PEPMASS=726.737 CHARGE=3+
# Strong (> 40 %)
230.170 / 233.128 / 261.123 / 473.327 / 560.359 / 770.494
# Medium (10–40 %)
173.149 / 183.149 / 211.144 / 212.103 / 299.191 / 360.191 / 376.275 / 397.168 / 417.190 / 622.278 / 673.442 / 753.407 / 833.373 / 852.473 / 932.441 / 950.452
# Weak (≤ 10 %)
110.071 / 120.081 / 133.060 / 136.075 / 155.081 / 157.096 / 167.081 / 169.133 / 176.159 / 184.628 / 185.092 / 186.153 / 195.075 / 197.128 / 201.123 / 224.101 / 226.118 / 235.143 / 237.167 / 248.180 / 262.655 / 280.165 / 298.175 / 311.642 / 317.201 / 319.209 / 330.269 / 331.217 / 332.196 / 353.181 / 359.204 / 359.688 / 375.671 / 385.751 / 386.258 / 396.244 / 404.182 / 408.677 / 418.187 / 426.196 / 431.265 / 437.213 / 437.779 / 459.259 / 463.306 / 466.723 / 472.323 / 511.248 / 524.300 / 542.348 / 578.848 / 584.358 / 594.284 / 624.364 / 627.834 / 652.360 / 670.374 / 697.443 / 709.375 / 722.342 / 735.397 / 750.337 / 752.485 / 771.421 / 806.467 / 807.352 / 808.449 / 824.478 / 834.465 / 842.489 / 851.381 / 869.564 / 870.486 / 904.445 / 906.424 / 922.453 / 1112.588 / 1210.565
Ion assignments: 376.275 [y1]; 473.327 [y2]; 237.167 [y2^2]; 560.359 [y3]; 673.442 [y4]; 770.494 [y5]; 385.751 [y5^2]; 869.564 [y6]; 397.168 [b1]; 622.278 [b3]; 750.337 [b4]; 851.381 [b5]; 950.452 [b6]; 1210.565 [b8]; 542.348 [y3-H2O]; 752.485 [y5-H2O]; 396.244 [b2-H3PO4]; 524.300 [b3-H3PO4]; 652.360 [b4-H3PO4]; 753.407 [b5-H3PO4]; 833.373 [b5-H2O]; 852.473 [b6-H3PO4]; 932.441 [b6-H2O]; 1112.588 [b8-H3PO4]; 594.284 [a3]; 722.342 [a4]; 922.453 [a6]; 157.096 [internal SP-CO]; 167.081 [internal SP-H2O]; 169.133 [internal VP-CO]; 183.149 [internal PL-CO]; 185.092 [internal SP]; 197.128 [internal VP]; 201.123 [internal TV]; 211.144 [internal PL]; 226.118 [internal PQ]; 233.128 [internal PY-CO]; 261.123 [internal PY]; 280.165 [internal TVP-H2O]; 298.175 [internal TVP]; 360.191 [internal VPY]; 459.259 [internal VPYV]; 136.075 [imm. Y]; 230.170 [intact tag]
Candidates, best first:
  [+229.1629]-S[+79.9663]PQQTVPYVVPLSPK[+229.1629]: almost certain
Modifications: a TMT 6/10/11-plex tag on the N-terminus, phosphorylation on S1 and a TMT 6/10/11-plex tag on K15
Elemental formula: C92[13C]8H163N20[15N]2O29P
Bonds covered: 12 of 14
From protein: Sex comb on midleg-like protein 2 (SCML2, Q9UQR0)

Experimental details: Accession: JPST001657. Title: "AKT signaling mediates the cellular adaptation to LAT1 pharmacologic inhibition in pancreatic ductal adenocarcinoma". In terms of species, the sample is from Homo sapiens. Protease used: trypsin. Spectra from Q Exactive.